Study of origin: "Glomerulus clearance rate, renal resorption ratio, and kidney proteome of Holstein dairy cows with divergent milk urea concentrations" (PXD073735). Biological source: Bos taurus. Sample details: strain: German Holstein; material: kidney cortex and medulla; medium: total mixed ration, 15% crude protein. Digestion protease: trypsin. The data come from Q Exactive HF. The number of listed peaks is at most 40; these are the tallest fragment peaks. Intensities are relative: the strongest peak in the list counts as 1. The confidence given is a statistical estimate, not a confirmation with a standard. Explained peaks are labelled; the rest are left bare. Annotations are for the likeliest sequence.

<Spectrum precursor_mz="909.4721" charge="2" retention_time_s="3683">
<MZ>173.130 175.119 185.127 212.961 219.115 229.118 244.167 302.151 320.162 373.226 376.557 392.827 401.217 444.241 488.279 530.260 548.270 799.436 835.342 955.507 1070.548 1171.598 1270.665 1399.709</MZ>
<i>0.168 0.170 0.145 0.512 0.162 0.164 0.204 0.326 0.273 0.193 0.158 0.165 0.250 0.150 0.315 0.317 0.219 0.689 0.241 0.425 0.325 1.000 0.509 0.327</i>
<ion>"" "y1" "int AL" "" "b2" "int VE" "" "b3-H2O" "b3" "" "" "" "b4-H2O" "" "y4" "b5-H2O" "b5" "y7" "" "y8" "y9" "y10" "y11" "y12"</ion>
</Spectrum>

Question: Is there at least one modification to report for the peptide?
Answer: Yes. Modification list: formylation on K9.

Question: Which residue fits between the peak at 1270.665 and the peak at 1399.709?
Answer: That is a gap of 129.044, so it matches glutamate (E) (residue mass 129.043).

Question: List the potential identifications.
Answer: FATVEVTDK(+27.99)PVDEALR, 90%